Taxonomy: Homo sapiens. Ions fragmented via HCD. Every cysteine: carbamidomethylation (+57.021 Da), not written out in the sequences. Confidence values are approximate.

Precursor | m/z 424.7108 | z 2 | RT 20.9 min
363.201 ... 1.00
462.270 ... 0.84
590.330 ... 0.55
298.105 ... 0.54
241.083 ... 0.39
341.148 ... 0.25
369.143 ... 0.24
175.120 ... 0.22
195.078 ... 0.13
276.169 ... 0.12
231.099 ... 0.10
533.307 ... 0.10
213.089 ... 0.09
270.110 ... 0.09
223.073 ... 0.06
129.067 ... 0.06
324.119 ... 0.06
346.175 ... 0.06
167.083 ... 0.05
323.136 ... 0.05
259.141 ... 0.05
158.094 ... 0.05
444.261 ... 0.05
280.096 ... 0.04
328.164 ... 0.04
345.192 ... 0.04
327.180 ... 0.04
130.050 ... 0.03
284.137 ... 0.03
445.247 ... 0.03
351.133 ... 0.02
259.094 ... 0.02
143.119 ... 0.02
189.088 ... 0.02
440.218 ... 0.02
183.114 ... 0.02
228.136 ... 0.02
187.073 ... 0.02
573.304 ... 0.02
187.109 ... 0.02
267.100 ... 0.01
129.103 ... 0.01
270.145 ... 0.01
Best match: EEGAVSTR - 0.99
Monoisotopic mass: 847.4036 Da
Matched intensity: 81%
Bonds covered: 6 of 7
Species: Homo sapiens
Observed mass: 847.407 Da
Stretches of unproven order: none
Fragment ions: [(363.20, "y3"), (462.27, "y4"), (590.33, "y6"), (298.11, "b3-H2O"), (241.08, "b2-H2O"), (369.14, "b4-H2O"), (175.12, "y1"), (276.17, "y2"), (231.10, "a2"), (533.31, "y5"), (129.07, "int. GA"), (346.18, "y3-NH3"), (259.14, "y2-NH3"), (158.09, "y1-NH3"), (444.26, "y4-H2O"), (345.19, "y3-H2O"), (445.25, "y4-NH3"), (259.09, "b2"), (189.09, "int. ST"), (228.14, "int. GAV"), (187.07, "int. EG"), (573.30, "y6-NH3"), (187.11, "int. VS")]